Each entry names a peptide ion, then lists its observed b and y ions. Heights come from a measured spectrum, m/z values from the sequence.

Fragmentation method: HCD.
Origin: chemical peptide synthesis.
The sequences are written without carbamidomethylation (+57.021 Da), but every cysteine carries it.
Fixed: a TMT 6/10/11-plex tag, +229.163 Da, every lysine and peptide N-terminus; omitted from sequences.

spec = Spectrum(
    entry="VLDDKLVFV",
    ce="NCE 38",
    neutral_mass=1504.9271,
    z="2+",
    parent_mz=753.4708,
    mz=np.array([265.155,329.239,442.323,515.321,557.350,571.863,621.397,672.377,694.931,834.565,949.592,1029.635,1064.619,1142.719,1177.703,1241.787]),
    intensity=np.array([6.0,43.0,16.0,39.0,45.0,94.0,100.0,47.0,36.0,21.0,14.0,2.0,6.0,2.0,14.0,1.0]),
    ion=["y2","b1","b2","b5++","b3","b6++","b7++","b4","b8++","y5","y6","b5","y7","b6","y8","b7"]
)

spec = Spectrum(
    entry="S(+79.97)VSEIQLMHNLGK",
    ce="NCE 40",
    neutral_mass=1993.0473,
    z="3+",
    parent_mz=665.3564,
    mz=np.array([376.276,397.169,399.245,433.297,464.765,496.237,546.381,660.424,712.312,724.844,797.483,825.396,928.524,953.454,1066.538,1197.579]),
    intensity=np.array([90.0,24.0,29.0,100.0,5.0,7.0,71.0,100.0,42.0,5.0,39.0,28.0,15.0,23.0,9.0,7.0]),
    ion=["y1","b1","y5++","y2","y6++","b2","y3","y4","b4","b10++","y5","b5","y6","b6","b7","b8"]
)

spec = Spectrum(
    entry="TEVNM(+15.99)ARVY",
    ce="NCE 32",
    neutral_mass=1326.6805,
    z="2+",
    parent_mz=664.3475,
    mz=np.array([182.081,281.150,331.218,437.251,460.260,508.288,524.276,559.329,573.811,673.372,769.366,820.407,868.435,891.444,997.477]),
    intensity=np.array([20.9,25.4,41.8,13.4,77.6,34.3,100.0,56.7,37.3,100.0,13.4,23.9,26.9,19.4,32.8]),
    ion=["y1","y2","b1","y3","b2","y4","b7++","b3","b8++","b4","y6","b5","y7","b6","y8"]
)

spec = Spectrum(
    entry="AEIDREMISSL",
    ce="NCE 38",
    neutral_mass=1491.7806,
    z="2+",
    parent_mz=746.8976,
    mz=np.array([132.102,219.134,301.207,306.166,407.735,430.250,472.256,537.776,543.334,594.318,637.834,658.361,681.350,835.434,950.461,1063.545,1187.629,1192.588]),
    intensity=np.array([25.0,43.8,50.0,6.2,31.2,68.8,37.5,62.5,81.2,37.5,56.2,100.0,43.8,87.5,25.0,37.5,6.2,25.0]),
    ion=["y1","y2","b1","y3","b5++","b2","b6++","b7++","b3","b8++","b9++","b4","b10++","y7","y8","y9","b8","y10"]
)

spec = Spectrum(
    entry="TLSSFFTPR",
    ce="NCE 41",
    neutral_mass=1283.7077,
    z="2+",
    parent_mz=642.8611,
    mz=np.array([175.119,272.172,331.218,373.219,444.302,520.288,531.334,618.366,667.356,754.388,765.434,841.420,912.503,954.504,1013.551]),
    intensity=np.array([44.4,61.1,60.0,10.0,32.2,11.1,36.7,100.0,8.9,12.2,97.8,24.4,42.2,24.4,10.0]),
    ion=["y1","y2","b1","y3","b2","y4","b3","b4","y5","y6","b5","y7","b6","y8","b7"]
)

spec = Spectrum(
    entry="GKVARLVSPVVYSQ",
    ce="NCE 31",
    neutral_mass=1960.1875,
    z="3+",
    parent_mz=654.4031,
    mz=np.array([147.076,234.108,397.172,496.240,591.908,635.424,683.950,733.485,783.019,864.550,908.066]),
    intensity=np.array([27.0,38.0,8.0,1.0,3.0,6.0,3.0,64.0,100.0,37.0,15.0]),
    ion=["y1","y2","y3","y4","b7++","b8++","b9++","b10++","b11++","b12++","b13++"]
)

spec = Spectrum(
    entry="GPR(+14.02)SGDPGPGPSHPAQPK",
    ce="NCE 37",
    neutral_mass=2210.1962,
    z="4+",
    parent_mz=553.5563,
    mz=np.array([237.168,376.276,385.242,407.224,473.328,481.583,484.262,497.288,513.934,532.788,537.613,561.299,580.299,601.387,609.825,622.851,651.362,653.341,672.424,699.888,721.871,769.477,813.442,967.516,1121.590]),
    intensity=np.array([3.0,13.0,13.0,100.0,81.0,8.0,12.0,3.0,2.0,2.0,5.0,20.0,4.0,8.0,4.0,5.0,2.0,32.0,10.0,12.0,11.0,22.0,23.0,3.0,2.0]),
    ion=["y2++","y1","y5++","b6++","y2","b13+++","b8++","y7++","b14+++","b9++","b15+++","b10++","b16+++","y3","b11++","y10++","y11++","b12++","y4","y12++","b13++","y5","b6","b8","b10"]
)

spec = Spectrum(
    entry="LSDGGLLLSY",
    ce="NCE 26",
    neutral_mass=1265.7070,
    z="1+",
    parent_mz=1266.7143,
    mz=np.array([343.254,430.286,545.313,602.335,659.356,772.440,885.524,924.467,998.608,1085.640]),
    intensity=np.array([9.0,6.0,56.0,6.0,10.0,45.0,84.0,3.0,100.0,48.0]),
    ion=["b1","b2","b3","b4","b5","b6","b7","y9","b8","b9"]
)